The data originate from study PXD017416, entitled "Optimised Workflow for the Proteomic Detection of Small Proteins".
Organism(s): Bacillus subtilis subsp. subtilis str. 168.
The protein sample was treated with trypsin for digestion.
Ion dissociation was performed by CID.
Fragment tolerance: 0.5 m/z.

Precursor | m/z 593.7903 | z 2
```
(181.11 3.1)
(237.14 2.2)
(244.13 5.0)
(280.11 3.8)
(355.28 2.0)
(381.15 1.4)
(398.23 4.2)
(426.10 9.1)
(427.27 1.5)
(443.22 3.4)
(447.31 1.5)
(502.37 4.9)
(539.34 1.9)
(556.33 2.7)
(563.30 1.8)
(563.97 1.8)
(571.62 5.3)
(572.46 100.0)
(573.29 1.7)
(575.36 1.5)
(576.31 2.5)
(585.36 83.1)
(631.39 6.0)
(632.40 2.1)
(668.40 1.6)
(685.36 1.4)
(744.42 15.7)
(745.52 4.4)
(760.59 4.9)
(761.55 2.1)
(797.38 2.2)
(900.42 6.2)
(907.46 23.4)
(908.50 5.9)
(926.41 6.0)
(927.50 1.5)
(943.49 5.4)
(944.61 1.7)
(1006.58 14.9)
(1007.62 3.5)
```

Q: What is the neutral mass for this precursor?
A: With 1.00728 as the proton mass, (m/z − 1.00728) × 2 = 1185.566 Da.

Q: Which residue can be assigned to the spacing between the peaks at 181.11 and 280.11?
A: Delta = 99.00; match: valine (V) (residue mass 99.07).

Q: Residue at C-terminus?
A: K, that is, lysine.

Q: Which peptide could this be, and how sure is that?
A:
- (+43.01)-HVYLEEEPK: very likely

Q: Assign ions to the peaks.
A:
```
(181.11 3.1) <b1>
(237.14 2.2) <unassigned>
(244.13 5.0) <y2>
(280.11 3.8) <b2>
(355.28 2.0) <y3-18>
(381.15 1.4) <unassigned>
(398.23 4.2) <unassigned>
(426.10 9.1) <unassigned>
(427.27 1.5) <unassigned>
(443.22 3.4) <b3>
(447.31 1.5) <unassigned>
(502.37 4.9) <y4>
(539.34 1.9) <unassigned>
(556.33 2.7) <b4>
(563.30 1.8) <unassigned>
(563.97 1.8) <unassigned>
(571.62 5.3) <unassigned>
(572.46 100.0) <unassigned>
(573.29 1.7) <unassigned>
(575.36 1.5) <unassigned>
(576.31 2.5) <unassigned>
(585.36 83.1) <unassigned>
(631.39 6.0) <y5>
(632.40 2.1) <y5 iso1>
(668.40 1.6) <unassigned>
(685.36 1.4) <b5>
(744.42 15.7) <y6>
(745.52 4.4) <y6 iso1>
(760.59 4.9) <unassigned>
(761.55 2.1) <unassigned>
(797.38 2.2) <b6-17>
(900.42 6.2) <unassigned>
(907.46 23.4) <y7>
(908.50 5.9) <y7 iso1>
(926.41 6.0) <b7-17>
(927.50 1.5) <b7-17 iso1>
(943.49 5.4) <b7>
(944.61 1.7) <b7 iso1>
(1006.58 14.9) <y8>
(1007.62 3.5) <y8 iso1>
```

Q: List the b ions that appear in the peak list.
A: b1, b2, b3, b4, b5 and b7.